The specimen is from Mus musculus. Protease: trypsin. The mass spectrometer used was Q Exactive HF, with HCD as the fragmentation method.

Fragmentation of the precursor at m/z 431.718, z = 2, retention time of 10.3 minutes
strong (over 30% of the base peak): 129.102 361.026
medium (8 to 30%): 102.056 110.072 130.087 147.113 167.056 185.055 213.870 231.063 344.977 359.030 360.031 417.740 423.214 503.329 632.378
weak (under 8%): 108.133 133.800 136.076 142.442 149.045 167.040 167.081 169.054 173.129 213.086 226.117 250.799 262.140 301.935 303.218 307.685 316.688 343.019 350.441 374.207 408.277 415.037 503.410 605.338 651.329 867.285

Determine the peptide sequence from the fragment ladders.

The precursor at m/z 431.718, charge 2+, has a neutral mass of 861.421 Da.

y ions in order from the C-terminus, measured from water plus a proton (19.018):
y1 147.113: +128.095 = K
y2 303.218: +156.105 = R
y4 503.329: +200.111 = perhaps L/I + S, or T + V (order unknown)
y5 632.378: +129.049 = E
Gap from the last y ion to MH+: 230.05 = perhaps D + D

Combined: {230.05}E{200.111}RK. These steps give only the mass of each gap.

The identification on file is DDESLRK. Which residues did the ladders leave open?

DD accounts for the 230.05 gap (calc. 230.054).
SL accounts for the 200.111 gap (calc. 200.116).
Calculated mass 861.419 Da; observed 861.421 Da.

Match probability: 95%
Assignments: 102.056 is imm. E; 129.102 is y1-18; 130.087 is y1-17; 147.113 is y1; 231.063 is b2; 303.218 is y2; 307.685 is y5-18^2+; 316.688 is y5^2+; 374.207 is y6^2+; 503.329 is y4; 632.378 is y5